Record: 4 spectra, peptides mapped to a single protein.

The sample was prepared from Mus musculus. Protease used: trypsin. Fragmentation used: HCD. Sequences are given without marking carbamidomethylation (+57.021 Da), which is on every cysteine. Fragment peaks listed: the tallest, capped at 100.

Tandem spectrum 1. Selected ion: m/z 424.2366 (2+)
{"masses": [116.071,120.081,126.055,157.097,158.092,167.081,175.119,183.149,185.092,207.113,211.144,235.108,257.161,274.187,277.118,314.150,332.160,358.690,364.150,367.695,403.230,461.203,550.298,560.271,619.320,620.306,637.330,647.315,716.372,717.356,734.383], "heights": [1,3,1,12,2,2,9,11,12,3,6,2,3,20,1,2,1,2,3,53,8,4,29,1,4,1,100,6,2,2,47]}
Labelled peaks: 175.119 y1+, 274.187 y2+, 403.230 y3+, 550.298 y4+, 637.330 y5+, 734.383 y6+, 367.695 y6++, 211.144 b2+, 158.092 y1-NH3+, 257.161 y2-NH3+, 619.320 y5-H2O+, 620.306 y5-NH3+, 716.372 y6-H2O+, 717.356 y6-NH3+, 358.690 y6-H2O++, 183.149 a2+, 157.097 int. PS-CO, 167.081 int. PS-H2O, 185.092 int. PS, 207.113 int. SF-CO, 235.108 int. SF, 277.118 int. FE, 314.150 int. PSF-H2O, 332.160 int. PSF, 364.150 int. SFE, 461.203 int. PSFE, 560.271 int. PSFEV, 120.081 immonium F
Plausible peptides:
* LPSFEVR (99%)

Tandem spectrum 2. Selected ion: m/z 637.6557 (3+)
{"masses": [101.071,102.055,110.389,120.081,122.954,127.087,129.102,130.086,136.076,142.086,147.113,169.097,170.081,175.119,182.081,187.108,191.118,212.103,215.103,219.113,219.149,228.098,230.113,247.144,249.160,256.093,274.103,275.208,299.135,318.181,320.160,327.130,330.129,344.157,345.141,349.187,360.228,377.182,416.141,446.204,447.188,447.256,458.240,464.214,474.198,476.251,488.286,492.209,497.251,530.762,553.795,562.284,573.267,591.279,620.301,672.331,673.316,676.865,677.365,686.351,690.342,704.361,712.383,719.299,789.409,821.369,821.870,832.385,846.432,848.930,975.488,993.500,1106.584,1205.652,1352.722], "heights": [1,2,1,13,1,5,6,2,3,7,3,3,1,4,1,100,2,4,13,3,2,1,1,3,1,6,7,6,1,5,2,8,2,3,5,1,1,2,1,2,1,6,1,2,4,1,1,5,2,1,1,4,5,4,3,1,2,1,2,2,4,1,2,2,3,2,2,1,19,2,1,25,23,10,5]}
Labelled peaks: 147.113 y1+, 275.208 y2+, 447.256 y4+, 562.284 y5+, 690.342 y6+, 789.409 y7+, 846.432 y8+, 993.500 y9+, 497.251 y9++, 1106.584 y10+, 553.795 y10++, 1205.652 y11+, 1352.722 y12+, 676.865 y12++, 712.383 y13++, 848.930 y16++, 215.103 b2+, 330.129 b3+, 129.102 y1-H2O+, 130.086 y1-NH3+, 672.331 y6-H2O+, 673.316 y6-NH3+, 975.488 y9-H2O+, 187.108 a2+, 191.118 int. AF-CO, 212.103 int. GTA-H2O, 219.113 int. AF, 219.149 int. FV-CO, 230.113 int. GTA, 247.144 int. FV, 256.093 int. DGT-H2O, 274.103 int. DGT, 318.181 int. AFV, 320.160 int. TAF, 345.141 int. DGTA, 360.228 int. FVI, 377.182 int. GTAF, 416.141 int. QDGD, 101.071 immonium Q, 120.081 immonium F, 677.365 y12++ M+1
Plausible peptides:
* N[Deamidated]VDGTAFVIFGVQDGDKK (98%)

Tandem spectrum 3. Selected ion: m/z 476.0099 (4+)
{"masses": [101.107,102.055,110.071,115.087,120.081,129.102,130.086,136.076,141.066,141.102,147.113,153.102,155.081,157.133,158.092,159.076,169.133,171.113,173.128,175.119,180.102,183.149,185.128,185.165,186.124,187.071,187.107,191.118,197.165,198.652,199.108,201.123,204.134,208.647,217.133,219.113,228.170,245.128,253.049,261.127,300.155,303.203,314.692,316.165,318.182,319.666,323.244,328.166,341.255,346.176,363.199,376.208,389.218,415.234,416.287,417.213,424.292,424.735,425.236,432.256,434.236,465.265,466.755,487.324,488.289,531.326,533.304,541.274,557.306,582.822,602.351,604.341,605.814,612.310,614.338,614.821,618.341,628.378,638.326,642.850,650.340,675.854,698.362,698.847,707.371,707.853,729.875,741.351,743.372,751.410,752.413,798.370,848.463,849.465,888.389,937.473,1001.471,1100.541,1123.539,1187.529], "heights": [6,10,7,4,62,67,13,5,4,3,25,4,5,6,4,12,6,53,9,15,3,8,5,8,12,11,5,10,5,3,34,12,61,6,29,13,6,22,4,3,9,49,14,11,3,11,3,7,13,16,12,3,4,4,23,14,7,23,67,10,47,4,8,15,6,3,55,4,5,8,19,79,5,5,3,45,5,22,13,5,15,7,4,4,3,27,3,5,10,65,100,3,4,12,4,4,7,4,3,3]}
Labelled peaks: 147.113 y1+, 204.134 y2+, 303.203 y3+, 416.287 y4+, 208.647 y4++, 487.324 y5+, 602.351 y6+, 614.338 y12++, 642.850 y13++, 707.371 y14++, 228.170 b2+, 341.255 b3+, 488.289 b4+, 465.265 b8++, 557.306 b10++, 614.821 b11++, 650.340 b12++, 707.853 b13++, 743.372 b14++, 129.102 y1-H2O+, 130.086 y1-NH3+, 186.124 y2-H2O+, 187.107 y2-NH3+, 698.362 y14-H2O++, 323.244 b3-H2O+, 424.292 b4-CH4SO+, 605.814 b11-H2O++, 698.847 b13-H2O++, 101.107 a1+, 300.155 int. DAL, 102.055 immonium E
Plausible peptides:
* KVLM[Oxidation]EGVRPSN[Deamidated]ADALVGK (98%)

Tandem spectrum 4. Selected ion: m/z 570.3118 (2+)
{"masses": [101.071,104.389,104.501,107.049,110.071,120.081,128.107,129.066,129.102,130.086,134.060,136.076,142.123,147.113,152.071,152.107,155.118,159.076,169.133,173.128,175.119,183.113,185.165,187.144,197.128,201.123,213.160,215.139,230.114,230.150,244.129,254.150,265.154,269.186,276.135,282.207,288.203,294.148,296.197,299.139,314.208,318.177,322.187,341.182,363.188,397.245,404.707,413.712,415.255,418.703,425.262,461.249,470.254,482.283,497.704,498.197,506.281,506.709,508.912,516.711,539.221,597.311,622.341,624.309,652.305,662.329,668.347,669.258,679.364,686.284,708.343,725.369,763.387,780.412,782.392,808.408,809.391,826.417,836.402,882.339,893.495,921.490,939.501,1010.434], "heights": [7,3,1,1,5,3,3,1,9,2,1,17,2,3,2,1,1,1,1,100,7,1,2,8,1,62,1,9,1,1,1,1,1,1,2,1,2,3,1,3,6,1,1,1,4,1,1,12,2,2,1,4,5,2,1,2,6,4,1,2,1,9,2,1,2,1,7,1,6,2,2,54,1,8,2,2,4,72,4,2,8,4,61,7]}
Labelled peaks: 175.119 y1+, 288.203 y2+, 425.262 y3+, 482.283 y4+, 597.311 y5+, 668.347 y6+, 725.369 y7+, 363.188 y7++, 826.417 y8+, 413.712 y8++, 939.501 y9+, 470.254 y9++, 201.123 b2+, 314.208 b3+, 415.255 b4+, 708.343 y7-NH3+, 808.408 y8-H2O+, 809.391 y8-NH3+, 404.707 y8-H2O++, 921.490 y9-H2O+, 461.249 y9-H2O++, 183.113 b2-H2O+, 296.197 b3-H2O+, 397.245 b4-H2O+, 173.128 a2+, 101.071 int. GA-CO, 129.066 int. GA, 159.076 int. TG, 185.165 int. VL-CO, 187.144 int. LT-CO, 197.128 int. LT-H2O, 213.160 int. VL, 215.139 int. LT, 230.114 int. TGA, 110.071 immonium H
Plausible peptides:
* TVLTGAS[Formyl]GHLR (90%)

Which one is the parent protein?
Complement C3 (C3, P01027).